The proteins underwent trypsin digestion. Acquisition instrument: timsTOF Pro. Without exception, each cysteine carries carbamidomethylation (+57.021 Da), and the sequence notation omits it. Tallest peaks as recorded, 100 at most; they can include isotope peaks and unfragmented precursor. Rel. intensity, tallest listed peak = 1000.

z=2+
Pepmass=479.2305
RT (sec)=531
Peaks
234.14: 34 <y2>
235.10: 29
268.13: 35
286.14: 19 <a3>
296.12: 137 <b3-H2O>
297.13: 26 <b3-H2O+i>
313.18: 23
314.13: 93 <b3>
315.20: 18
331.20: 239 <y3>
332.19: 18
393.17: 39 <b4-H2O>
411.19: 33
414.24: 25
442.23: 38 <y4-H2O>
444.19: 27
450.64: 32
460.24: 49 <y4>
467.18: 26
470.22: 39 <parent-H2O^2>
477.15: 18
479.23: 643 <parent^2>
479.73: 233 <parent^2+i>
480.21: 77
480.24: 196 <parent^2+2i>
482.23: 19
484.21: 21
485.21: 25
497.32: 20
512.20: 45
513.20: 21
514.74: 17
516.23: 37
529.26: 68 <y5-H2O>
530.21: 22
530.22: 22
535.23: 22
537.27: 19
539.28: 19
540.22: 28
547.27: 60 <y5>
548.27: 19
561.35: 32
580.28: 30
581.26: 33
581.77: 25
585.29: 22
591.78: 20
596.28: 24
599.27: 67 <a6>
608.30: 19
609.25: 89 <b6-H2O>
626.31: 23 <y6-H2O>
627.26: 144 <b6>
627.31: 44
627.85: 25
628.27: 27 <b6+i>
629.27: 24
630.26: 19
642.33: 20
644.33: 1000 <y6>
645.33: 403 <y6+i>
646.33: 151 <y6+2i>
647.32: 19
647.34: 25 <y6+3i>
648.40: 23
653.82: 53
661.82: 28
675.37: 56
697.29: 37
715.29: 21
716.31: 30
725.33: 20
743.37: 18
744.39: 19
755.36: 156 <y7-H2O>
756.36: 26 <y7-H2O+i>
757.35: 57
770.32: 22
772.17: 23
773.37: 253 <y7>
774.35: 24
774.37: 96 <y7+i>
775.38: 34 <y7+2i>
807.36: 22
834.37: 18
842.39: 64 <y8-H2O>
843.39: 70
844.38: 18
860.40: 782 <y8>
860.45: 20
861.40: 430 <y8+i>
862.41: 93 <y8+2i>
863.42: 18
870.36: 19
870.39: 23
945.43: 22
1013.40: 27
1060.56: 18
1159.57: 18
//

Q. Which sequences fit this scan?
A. PSEPSEPSK, probability 99%

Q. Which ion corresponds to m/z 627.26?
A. m/z 627.26 is due to b6, that is, the first 6 residues (PSEPSE), charge 1+.